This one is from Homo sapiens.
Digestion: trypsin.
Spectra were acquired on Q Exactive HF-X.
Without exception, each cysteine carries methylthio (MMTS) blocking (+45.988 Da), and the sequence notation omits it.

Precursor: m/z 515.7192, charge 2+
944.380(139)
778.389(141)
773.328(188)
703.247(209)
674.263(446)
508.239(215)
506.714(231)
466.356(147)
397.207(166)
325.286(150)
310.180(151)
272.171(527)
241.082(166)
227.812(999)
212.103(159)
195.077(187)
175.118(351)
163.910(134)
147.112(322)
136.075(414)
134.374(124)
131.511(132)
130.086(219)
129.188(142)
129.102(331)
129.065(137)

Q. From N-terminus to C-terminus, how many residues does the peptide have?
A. Length: 8 residues.

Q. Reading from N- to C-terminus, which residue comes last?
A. Lysine [K].

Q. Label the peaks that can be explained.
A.
147.11: y1 +K
310.18: y2 +Y
397.21: y3 +S
674.26: y5 +CQ
773.33: y6 +V
129.10: y1-H2O
130.09: y1-NH3
508.24: y4-NH3
241.08: b2-NH3
703.25: b6-H2O
506.71: prec-H2O^2
136.08: imm(Y)

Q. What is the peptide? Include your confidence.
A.
- QEVCQSYK (0.99)

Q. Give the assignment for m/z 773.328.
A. Peak m/z 773.328 -> y6: the last 6 residues (VCQSYK), charge 1+.